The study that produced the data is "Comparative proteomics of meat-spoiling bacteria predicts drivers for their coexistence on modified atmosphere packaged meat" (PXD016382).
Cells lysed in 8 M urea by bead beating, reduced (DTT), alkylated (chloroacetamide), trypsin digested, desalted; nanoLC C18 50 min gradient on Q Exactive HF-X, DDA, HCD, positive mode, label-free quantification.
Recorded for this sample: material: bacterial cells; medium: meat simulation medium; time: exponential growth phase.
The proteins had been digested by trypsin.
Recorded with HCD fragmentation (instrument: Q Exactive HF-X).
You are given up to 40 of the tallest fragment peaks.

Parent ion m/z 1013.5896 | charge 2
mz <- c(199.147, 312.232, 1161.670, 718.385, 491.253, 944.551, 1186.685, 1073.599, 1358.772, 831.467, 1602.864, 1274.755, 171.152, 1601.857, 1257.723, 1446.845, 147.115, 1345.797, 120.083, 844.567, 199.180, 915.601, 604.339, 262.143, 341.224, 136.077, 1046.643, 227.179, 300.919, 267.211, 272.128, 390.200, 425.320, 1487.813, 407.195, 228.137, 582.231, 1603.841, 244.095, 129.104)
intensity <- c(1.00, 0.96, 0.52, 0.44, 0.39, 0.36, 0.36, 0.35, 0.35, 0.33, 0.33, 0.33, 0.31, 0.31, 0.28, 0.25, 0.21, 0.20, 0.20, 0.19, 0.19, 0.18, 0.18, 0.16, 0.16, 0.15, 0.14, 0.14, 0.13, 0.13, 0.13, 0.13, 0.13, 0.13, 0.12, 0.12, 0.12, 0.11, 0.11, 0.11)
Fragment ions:
mz,ion
199.147,b(2)
312.232,b(3)
718.385,y(6)
491.253,y(4)
944.551,y(8)
1186.685,y(10)
1073.599,y(9)
1358.772,y(12)
831.467,y(7)
1602.864,y(14) M+1
171.152,a(2)
1601.857,y(14)
1257.723,y(11)
147.115,y(1)
604.339,y(5)
262.143,y(2)
341.224,int IIN
227.179,int II
390.200,y(3)
425.320,b(4)
1487.813,y(13)
228.137,int IN
244.095,int NE
129.104,y(1)-H2O
Proposed peptide: VVIINETALELLNLTQDK
Reliability: 99%
Lower-ranked matches: none in contention
Elemental formula: C90H156N22O30
Error: +14.2 ppm
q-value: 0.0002